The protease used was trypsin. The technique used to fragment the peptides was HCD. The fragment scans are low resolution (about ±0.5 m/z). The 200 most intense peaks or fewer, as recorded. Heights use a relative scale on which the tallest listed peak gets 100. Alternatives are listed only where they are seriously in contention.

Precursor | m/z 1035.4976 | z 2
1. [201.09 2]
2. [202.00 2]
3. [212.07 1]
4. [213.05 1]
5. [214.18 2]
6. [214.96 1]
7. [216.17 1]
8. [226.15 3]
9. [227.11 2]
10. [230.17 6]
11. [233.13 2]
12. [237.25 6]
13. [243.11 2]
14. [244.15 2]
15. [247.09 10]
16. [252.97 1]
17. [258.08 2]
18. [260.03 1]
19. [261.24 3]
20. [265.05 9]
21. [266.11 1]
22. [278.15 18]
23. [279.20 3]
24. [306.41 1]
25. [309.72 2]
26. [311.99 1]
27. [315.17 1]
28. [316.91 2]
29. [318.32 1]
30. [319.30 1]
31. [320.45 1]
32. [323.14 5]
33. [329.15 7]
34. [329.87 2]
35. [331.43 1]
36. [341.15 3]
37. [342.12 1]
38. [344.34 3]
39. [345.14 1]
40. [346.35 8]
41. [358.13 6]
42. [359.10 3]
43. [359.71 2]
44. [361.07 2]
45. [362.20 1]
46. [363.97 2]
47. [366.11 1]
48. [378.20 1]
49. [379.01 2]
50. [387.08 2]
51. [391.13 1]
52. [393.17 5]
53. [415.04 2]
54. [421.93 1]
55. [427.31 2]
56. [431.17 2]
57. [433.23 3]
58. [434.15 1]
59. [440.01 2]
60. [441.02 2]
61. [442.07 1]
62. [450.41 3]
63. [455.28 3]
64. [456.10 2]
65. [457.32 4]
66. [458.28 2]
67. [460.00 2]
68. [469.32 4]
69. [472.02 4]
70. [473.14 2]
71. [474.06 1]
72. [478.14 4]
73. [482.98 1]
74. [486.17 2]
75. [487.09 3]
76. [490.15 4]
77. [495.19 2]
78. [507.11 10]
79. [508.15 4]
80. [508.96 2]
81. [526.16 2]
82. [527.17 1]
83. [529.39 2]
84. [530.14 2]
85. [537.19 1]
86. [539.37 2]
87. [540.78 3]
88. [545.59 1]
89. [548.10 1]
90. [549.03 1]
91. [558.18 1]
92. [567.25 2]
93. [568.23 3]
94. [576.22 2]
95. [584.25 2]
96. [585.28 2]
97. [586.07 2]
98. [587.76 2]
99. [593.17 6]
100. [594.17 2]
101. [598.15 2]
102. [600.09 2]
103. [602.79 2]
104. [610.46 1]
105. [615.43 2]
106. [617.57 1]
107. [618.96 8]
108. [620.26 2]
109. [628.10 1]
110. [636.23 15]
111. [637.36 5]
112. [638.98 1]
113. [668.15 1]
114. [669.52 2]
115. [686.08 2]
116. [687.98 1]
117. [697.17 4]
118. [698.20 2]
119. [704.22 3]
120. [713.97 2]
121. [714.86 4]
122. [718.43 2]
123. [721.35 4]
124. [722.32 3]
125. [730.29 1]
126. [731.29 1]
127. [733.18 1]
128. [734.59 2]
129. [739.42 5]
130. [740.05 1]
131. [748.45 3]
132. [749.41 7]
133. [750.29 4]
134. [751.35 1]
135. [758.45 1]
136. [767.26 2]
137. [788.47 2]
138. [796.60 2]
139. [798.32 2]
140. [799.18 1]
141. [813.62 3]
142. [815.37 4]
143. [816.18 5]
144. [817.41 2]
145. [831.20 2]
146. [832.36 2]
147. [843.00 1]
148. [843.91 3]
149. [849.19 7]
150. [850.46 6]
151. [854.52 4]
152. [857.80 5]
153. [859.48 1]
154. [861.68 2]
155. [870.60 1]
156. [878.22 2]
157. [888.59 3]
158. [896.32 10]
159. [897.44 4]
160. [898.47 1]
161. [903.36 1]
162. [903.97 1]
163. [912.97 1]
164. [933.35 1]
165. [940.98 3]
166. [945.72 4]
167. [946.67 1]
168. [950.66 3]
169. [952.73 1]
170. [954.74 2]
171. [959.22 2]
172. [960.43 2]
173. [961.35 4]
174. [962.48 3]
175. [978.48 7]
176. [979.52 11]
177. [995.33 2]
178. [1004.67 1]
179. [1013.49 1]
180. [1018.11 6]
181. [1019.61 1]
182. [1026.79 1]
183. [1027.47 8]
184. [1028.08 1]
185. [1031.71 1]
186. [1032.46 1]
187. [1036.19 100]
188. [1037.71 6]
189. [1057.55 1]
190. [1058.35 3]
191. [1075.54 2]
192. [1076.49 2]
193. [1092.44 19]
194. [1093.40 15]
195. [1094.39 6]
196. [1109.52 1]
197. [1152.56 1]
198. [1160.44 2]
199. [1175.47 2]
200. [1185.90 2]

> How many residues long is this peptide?
17 amino acid residues.

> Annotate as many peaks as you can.
y_2 +MK 278.15 | y_3 +D 393.17 | y_4 +N 507.11 | y_5 +E 636.23 | y_6 +L 749.41 | y_7 +F 896.32 | y_8 +V 995.33 | y_9 +P 1092.44 | b_2 +YT 265.05 | b_4 +VN 478.14 | b_5 +D 593.17 | b_6 +K 721.35 | b_7 +Q 849.19 | b_8 +E 978.48 | y_2-18 260.03 | y_6-18 731.29 | b_2-18 247.09 | b_5-17 576.22 | b_6-17 704.22 | b_8-17 961.35 | y_4 M+1 508.15 | b_5 M+1 594.17 | y_5 M+1 637.36 | y_6 M+1 750.29 | y_7 M+1 897.44 | b_8-17 M+1 962.48 | y_9 M+1 1093.40

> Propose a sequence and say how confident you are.
YTVNDKQEPVFLENDMK - confident

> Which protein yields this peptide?
Uncharacterized protein YphF (yphF, P39911), residues 226 to 242.

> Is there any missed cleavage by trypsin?
The peptide has 1, after K6.

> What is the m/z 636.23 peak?
m/z 636.23: y_5, the last 5 residues (ENDMK), charge 1+.

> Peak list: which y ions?
y2, y3, y4, y5, y6, y7, y8 and y9.